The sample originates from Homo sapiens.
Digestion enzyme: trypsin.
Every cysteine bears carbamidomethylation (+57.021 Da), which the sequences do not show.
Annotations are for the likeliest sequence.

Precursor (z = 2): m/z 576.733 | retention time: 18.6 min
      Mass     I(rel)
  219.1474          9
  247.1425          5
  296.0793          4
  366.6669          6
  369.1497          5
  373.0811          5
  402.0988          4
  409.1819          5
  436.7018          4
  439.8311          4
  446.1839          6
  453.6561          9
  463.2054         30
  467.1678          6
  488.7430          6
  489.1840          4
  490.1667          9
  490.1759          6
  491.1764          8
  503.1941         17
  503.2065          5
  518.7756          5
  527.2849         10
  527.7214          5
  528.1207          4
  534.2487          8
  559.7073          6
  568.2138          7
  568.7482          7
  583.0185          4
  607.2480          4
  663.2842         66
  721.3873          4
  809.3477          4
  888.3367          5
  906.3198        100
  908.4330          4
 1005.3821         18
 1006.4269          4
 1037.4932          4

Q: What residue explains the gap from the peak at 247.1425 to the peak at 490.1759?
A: Gap 243.0334: tyrosine (Y) with phosphorylation, residue mass 243.0297.

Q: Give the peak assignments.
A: {"a2": 219.1474, "b2": 247.1425, "y4-17": 446.1839, "y7(2+)": 453.6561, "y4": 463.2054, "b3": 490.1759, "y8(2+)": 503.1941, "parent-17(2+)": 568.2138, "y6": 663.2842, "y7": 906.3198, "y8": 1005.3821}

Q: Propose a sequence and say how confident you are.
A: FVY[Phospho]EACGAR (confidence 0.99)